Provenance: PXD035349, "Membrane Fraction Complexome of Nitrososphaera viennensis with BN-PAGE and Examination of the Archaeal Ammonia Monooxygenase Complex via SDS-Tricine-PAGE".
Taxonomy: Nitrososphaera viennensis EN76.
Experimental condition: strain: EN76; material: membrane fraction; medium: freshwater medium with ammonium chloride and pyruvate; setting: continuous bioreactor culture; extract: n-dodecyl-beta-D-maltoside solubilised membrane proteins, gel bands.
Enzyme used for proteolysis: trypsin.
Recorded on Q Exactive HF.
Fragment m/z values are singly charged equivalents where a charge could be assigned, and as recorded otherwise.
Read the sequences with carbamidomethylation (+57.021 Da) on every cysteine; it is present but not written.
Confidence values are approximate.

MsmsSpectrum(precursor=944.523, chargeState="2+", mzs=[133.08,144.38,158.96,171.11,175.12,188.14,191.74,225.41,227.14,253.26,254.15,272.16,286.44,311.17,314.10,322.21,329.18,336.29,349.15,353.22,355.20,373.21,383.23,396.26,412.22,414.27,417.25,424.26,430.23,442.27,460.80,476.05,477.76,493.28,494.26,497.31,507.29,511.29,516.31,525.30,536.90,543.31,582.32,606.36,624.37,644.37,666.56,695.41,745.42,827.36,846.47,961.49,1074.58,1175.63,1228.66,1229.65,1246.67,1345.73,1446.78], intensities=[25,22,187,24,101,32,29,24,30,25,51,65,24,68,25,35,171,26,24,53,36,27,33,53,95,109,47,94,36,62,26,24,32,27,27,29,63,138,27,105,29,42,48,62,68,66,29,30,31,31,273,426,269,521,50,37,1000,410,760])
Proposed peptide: GTLGITVATIDTTGAVLER
Assignment confidence: 98%
Chemical formula: C81H142N22O29 | Calculated monoisotopic mass: 1887.0313 Da | Bond coverage: 14 of 18 | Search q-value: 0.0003 | Residues the ladder does not order: G1-L3, G14-A15, L17-E18
Peak identities: 171.11 [internal LG], 175.12 [y1], 254.15 [b3-H2O], 272.16 [b3], 311.17 [b4-H2O], 329.18 [b4], 373.21 [internal TVAT], 414.27 [a5], 417.25 [y3], 424.26 [b5-H2O], 442.27 [b5], 516.31 [y4], 525.30 [b6-H2O], 543.31 [b6], 624.37 [b7-H2O], 644.37 [y6], 695.41 [b8-H2O], 745.42 [y7], 846.47 [y8], 961.49 [y9], 1074.58 [y10], 1175.63 [y11], 1228.66 [y12-H2O], 1229.65 [y12-NH3], 1246.67 [y12], 1345.73 [y13], 1446.78 [y14]